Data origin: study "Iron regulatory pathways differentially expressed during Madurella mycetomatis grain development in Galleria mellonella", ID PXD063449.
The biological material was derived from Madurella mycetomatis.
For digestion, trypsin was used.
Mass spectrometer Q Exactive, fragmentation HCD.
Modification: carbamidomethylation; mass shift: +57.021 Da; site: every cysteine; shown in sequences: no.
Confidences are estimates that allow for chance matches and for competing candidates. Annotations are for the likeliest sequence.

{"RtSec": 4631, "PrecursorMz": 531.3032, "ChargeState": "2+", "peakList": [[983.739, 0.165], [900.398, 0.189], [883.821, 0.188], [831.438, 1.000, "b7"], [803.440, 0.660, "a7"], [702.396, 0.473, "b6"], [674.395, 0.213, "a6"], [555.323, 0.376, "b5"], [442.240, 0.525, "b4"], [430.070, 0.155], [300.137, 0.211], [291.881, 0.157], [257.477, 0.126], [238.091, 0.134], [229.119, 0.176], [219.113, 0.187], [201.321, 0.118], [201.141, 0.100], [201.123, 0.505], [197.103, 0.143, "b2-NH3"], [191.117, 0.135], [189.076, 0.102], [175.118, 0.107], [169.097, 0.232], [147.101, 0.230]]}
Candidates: {"GRLDLFEVL": "98%"}
Modifications: none
Elemental formula: C49H80N12O14
Share of listed intensity explained: 51%
Cleavages seen: 4 of 8
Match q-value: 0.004
Protein: Aromatic-L-amino-acid decarboxylase (MMYC01_203608, A0A175W9X4)
Organism: Madurella mycetomatis
Termini: one end was not made by the enzyme
Order taken from the database: G1-D4, V8-L9